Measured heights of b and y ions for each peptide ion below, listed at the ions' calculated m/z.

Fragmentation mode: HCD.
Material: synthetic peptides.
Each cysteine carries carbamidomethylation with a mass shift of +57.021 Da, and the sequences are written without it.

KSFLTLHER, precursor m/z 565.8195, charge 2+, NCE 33
175.1190=1000 "y1"; 1002.5367=571 "y8"; 655.3522=528 "y5"; 216.1343=429 "b2"; 915.5047=378 "y7"; 768.4363=310 "y6"; 554.3045=204 "y4"; 501.7720=185 "y8++";
441.2205=165 "y3"; 304.1616=113 "y2"; 956.5200=90 "b8"

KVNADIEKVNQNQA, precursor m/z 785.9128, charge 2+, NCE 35
770.4043=1000 "b7"; 528.2776=720 "b5"; 641.3617=538 "b6"; 228.1707=435 "b2"; 342.2136=335 "b3"; 332.1565=331 "y3"; 413.2507=319 "b4"; 898.4993=289 "b8";
218.1135=286 "y2"; 801.4213=283 "y7"; 997.5677=274 "b9"; 677.3597=256 "b12++"; 620.3383=247 "b11++"; 930.4639=216 "y8"; 741.3890=199 "b13++"; 1111.6106=174 "b10";
1343.6550=157 "y12"; 574.2579=146 "y5"; 1158.5750=137 "y10"; 1043.5480=132 "y9"; 460.2150=101 "y4"; 556.3090=100 "b10++"; 1239.6692=99 "b11"; 1229.6121=85 "y11";
499.2875=68 "b9++"; 673.3264=54 "y6"; 522.2776=41 "y9++"; 1353.7122=34 "b12"; 449.7533=17 "b8++"

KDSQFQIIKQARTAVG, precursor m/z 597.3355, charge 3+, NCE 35
830.4843=1000 "y8"; 702.3893=856 "y7"; 943.5684=505 "y9"; 574.3307=395 "y6"; 734.3468=290 "b6"; 847.4308=241 "b7"; 1056.6523=217 "y10"; 773.9387=206 "y14++";
606.2882=205 "b5"; 459.2198=154 "b4"; 415.7458=131 "y8++"; 244.1292=123 "b2"; 666.3933=119 "y12++"; 503.2936=101 "y5"; 175.1077=97 "y2"; 1184.7109=81 "y11";
367.6770=73 "b6++"; 730.4226=65 "y13++"; 960.5149=64 "b8"; 808.4493=56 "b14++"; 592.8591=55 "y11++"; 303.6477=46 "b5++"; 528.8298=36 "y10++"; 722.4070=35 "b12++";
1331.7794=33 "y12"; 331.1612=27 "b3"; 472.2878=24 "y9++"; 1088.6099=18 "b9"

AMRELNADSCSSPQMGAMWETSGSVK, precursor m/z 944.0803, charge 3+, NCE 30
1152.5354=1000 "y11"; 1322.5464=971 "b12"; 754.8472=671 "y14++"; 893.4363=661 "y8"; 1283.5759=602 "y12"; 901.4196=564 "b8"; 707.3570=543 "y7"; 1024.4768=542 "y9";
578.3144=455 "y6"; 1508.6873=448 "y14"; 786.3927=288 "b7"; 988.4517=287 "b9"; 715.3556=278 "b6"; 1235.5143=265 "b11"; 1095.5139=254 "y10"; 1148.4823=191 "b10";
390.2347=93 "y4"; 477.2667=86 "y5"; 451.2134=84 "b8++"; 1236.5275=84 "y23++"; 774.3325=80 "b14++"; 147.1128=77 "y1"; 601.3126=74 "b5"; 494.7295=69 "b9++"

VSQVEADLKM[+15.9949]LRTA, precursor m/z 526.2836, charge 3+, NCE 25
739.3876=1000 "y13++"; 695.8716=581 "y12++"; 631.8423=517 "y11++"; 582.3081=272 "y10++"; 187.1077=158 "b2"; 424.7548=149 "y7++"; 517.7868=89 "y9++"; 315.1663=52 "b3";
607.3232=34 "y5"; 414.2347=25 "b4"; 482.2682=24 "y8++"; 848.5023=18 "y7"; 729.3414=18 "b7"; 735.4182=14 "y6"; 368.2127=13 "y6++"; 1034.5663=12 "y9";
1163.6089=11 "y10"; 460.2878=11 "y4"; 963.5292=8 "y8"; 347.2037=8 "y3"; 693.8741=6 "b12++"; 304.1653=5 "y5++"

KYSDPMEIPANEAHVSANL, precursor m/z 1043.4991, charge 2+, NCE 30
494.2245=1000 "b4"; 964.4445=656 "b8"; 1122.5538=655 "y11"; 792.3616=569 "b14++"; 851.3604=246 "b7"; 841.8958=240 "b15++"; 640.3413=224 "y6"; 885.4118=150 "b16++";
292.1656=129 "b2"; 977.9518=102 "b18++"; 711.3784=91 "y7"; 379.1976=89 "b3"; 1235.6378=86 "y12"; 1446.6570=85 "b13"; 722.3178=79 "b6"; 688.3135=73 "b12++";
1025.5011=68 "y10"; 920.9304=66 "b17++"; 954.4639=48 "y9"; 246.1448=38 "y2"; 840.4210=35 "y8"; 503.2824=33 "y5"; 1132.5343=28 "b10"; 1375.6199=26 "b12";
317.1819=24 "y3"; 723.8321=21 "b13++"; 1592.7737=21 "y15"; 796.8905=21 "y15++"; 1364.6804=20 "y13"; 979.4517=19 "y18++"; 404.2140=18 "y4"; 623.7922=15 "b11++";
1246.5773=14 "b11"; 591.2773=13 "b5"; 1061.4972=11 "b9"

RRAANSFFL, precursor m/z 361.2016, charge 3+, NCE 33
328.6830=1000 "b6++"; 132.1019=570 "y1"; 402.2172=422 "b7++"; 285.1670=242 "b5++"; 803.4271=131 "b7"; 656.3587=125 "b6"; 569.3267=97 "b5"; 455.2837=63 "b4";
279.1703=52 "y2"; 228.1455=41 "b4++"

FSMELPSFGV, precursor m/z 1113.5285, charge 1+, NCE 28
506.2609=1000 "y5"; 619.3450=129 "y6"; 495.1908=124 "b4"; 322.1761=106 "y3"; 608.2748=65 "b5"; 939.4280=50 "b8"; 409.2082=39 "y4"; 235.1077=27 "b2";
792.3597=21 "b7"; 705.3276=20 "b6"; 996.4495=14 "b9"; 366.1482=12 "b3"; 175.1077=9 "y2"; 879.4280=4 "y8"